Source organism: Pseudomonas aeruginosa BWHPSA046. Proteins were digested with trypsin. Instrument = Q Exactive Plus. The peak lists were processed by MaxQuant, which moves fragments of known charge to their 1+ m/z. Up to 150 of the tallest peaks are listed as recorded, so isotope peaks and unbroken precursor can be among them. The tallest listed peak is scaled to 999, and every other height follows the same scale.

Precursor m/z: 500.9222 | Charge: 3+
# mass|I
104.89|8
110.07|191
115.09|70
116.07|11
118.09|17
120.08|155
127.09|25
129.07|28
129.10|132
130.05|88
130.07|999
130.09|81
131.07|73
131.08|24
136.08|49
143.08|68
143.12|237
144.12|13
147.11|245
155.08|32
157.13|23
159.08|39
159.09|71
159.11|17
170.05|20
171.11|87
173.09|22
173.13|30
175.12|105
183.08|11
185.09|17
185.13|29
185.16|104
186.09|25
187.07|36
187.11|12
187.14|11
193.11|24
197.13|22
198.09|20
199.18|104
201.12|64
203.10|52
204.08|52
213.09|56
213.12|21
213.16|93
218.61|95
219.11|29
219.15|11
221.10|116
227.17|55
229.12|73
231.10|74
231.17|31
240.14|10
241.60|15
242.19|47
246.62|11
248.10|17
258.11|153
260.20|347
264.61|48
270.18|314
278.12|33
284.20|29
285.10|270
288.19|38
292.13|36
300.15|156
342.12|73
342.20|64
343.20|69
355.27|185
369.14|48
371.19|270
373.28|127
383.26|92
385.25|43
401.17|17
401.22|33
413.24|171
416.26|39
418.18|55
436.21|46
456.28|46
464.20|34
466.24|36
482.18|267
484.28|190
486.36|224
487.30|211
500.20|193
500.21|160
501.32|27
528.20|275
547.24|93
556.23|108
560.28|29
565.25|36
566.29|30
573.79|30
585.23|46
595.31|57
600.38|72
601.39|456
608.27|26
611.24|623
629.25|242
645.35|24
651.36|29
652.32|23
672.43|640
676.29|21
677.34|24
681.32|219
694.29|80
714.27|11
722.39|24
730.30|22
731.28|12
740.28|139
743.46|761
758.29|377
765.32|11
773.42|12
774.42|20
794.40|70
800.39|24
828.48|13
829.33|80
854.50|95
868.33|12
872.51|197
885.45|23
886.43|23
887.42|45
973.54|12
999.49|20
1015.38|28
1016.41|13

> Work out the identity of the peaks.
147.11 y1 | 260.20 y2 | 373.28 y3 | 187.14 y3^2 | 486.36 y4 | 601.39 y5 | 672.43 y6 | 743.46 y7 | 872.51 y8 | 285.10 b2 | 342.12 b3 | 528.20 b4 | 264.61 b4^2 | 629.25 b5 | 758.29 b6 | 829.33 b7 | 129.10 y1-18 | 130.09 y1-17 | 242.19 y2-18 | 355.27 y3-18 | 854.50 y8-18 | 221.10 b2-64 | 278.12 b3-64 | 464.20 b4-64 | 565.25 b5-64 | 611.24 b5-18 | 694.29 b6-64 | 740.28 b6-18 | 500.21 a4 | 730.30 a6 | 115.09 internal-AA-28 | 143.08 internal-AA | 159.08 internal-AD-28 | 187.07 internal-AD | 199.18 internal-LI-28 | 201.12 internal-DL-28 | 203.10 internal-TE-28 | 213.09 internal-TE-18 | 227.17 internal-LI | 229.12 internal-DL | 231.10 internal-TE | 258.11 internal-AAD | 300.15 internal-ADL | 342.20 internal-DLI | 371.19 internal-AADL | 413.24 internal-ADLI | 110.07 H immonium | 159.09 W immonium

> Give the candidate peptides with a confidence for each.
HM[Oxidation]GWTEAADLIIK (firm)

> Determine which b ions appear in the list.
b2, b3, b4, b5, b6 and b7.

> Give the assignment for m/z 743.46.
You are looking at y7 at m/z 743.46, which corresponds to the last 7 residues (AADLIIK), charge 1+.